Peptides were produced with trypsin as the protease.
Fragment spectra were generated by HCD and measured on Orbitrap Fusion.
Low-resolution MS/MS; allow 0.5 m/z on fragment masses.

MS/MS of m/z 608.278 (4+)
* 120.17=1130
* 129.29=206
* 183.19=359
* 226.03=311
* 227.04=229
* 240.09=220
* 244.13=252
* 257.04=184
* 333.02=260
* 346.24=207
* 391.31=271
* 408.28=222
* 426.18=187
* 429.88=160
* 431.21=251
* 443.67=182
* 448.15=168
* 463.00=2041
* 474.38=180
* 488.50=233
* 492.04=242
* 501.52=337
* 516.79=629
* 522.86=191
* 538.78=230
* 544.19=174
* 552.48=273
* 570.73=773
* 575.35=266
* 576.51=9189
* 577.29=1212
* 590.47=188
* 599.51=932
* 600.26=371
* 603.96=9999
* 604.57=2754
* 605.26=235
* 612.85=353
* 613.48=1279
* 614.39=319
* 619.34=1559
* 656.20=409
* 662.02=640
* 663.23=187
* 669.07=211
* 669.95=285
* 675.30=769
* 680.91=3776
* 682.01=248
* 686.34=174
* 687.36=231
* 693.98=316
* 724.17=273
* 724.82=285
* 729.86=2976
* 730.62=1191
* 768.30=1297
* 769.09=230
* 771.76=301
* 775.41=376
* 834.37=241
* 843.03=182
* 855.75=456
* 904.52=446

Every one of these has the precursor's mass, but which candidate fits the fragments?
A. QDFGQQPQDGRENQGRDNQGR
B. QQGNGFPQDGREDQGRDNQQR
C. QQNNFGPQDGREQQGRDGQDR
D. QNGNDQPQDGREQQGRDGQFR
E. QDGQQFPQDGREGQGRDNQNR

A, sequence QDFGQQPQDGRENQGRDNQGR.

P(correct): 99%
Peak annotations:
prec-18^4	603.96
y15^3	576.51
y18^3	680.91
y19^3	729.86
y12^3	463.00
y16^3	619.34
y20^3	768.30
imm F	120.17
b2-18	226.03
b3	391.31
b2	244.13
b4-17	431.21
b6-17	687.36